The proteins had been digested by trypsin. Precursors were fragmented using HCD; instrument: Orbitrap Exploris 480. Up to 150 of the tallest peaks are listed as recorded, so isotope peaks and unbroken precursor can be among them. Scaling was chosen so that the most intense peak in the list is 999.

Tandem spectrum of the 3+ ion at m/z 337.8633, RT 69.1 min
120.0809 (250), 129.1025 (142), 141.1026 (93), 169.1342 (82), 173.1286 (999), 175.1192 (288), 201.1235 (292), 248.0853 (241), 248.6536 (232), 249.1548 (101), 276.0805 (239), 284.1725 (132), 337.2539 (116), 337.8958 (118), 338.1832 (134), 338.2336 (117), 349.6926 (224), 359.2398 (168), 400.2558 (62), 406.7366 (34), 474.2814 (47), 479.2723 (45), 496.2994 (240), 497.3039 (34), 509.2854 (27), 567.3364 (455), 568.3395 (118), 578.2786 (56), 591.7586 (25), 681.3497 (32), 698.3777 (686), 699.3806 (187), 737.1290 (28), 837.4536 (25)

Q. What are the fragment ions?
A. 173.1286 = a2 | 698.3777 = y6 | 567.3364 = y5 | 201.1235 = b2 | 175.1192 = y1 | 496.2994 = y4 | 248.6536 = y4^2 | 349.6926 = y6^2 | 699.3806 = y6 isotope | 359.2398 = y3 | 284.1725 = y5^2 | 568.3395 = y5 isotope | 249.1548 = y4^2 isotope | 479.2723 = y4-NH3 | 497.3039 = y4 isotope | 681.3497 = y6-NH3

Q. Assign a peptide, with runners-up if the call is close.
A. LSIMAHLAR (confidence 99%)

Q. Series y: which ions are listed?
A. y1, y3, y4, y5 and y6.

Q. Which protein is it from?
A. DNA-directed RNA polymerase III subunit RPC1 (POLR3A, O14802), residues 471 to 479.

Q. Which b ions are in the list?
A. b2.

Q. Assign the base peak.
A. The peak at m/z 173.1286 is a2: the first 2 residues (LS), charge 1+, minus CO.